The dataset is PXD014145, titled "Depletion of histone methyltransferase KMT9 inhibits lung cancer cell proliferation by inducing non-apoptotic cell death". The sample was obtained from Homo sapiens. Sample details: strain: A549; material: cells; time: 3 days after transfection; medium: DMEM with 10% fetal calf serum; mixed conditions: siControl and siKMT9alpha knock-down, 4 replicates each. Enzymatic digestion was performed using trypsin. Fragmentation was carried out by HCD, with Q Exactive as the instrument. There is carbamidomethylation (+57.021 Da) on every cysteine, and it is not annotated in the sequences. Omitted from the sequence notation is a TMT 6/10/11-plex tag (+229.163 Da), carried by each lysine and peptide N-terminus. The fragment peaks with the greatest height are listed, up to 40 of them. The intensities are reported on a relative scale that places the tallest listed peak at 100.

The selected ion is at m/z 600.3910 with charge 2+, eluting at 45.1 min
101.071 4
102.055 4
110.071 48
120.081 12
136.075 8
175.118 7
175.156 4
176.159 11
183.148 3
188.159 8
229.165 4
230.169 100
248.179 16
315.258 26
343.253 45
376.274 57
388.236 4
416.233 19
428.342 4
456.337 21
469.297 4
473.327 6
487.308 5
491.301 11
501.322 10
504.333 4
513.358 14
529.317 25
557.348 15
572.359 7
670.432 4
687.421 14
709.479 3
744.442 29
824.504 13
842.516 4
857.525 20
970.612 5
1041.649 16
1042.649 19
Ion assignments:
| m/z | ion |
|---|---|
| 230.169 | whole tag |
| 315.258 | a1 |
| 343.253 | b1 |
| 376.274 | y1 |
| 428.342 | a2 |
| 456.337 | b2 |
| 491.301 | y2 |
| 513.358 | b3 |
| 572.359 | y3-18 |
| 687.421 | y4 |
| 709.479 | b5 |
| 744.442 | y5 |
| 824.504 | b6 |
| 857.525 | y6 |
Putative peptide: LLGPVDK
Chance of being right: 0.98
Modified residues: only the fixed ones
Formula: C50[13C]8H100N10[15N]2O14
Mass error: -1.4 ppm
Backbone bonds with an ion: 5 of 6
Protein match: V-type immunoglobulin domain-containing suppressor of T-cell activation (VSIR, Q9H7M9)
Protein positions: 56-62
Organism: Homo sapiens
Residues whose order the peaks leave open: P4-V5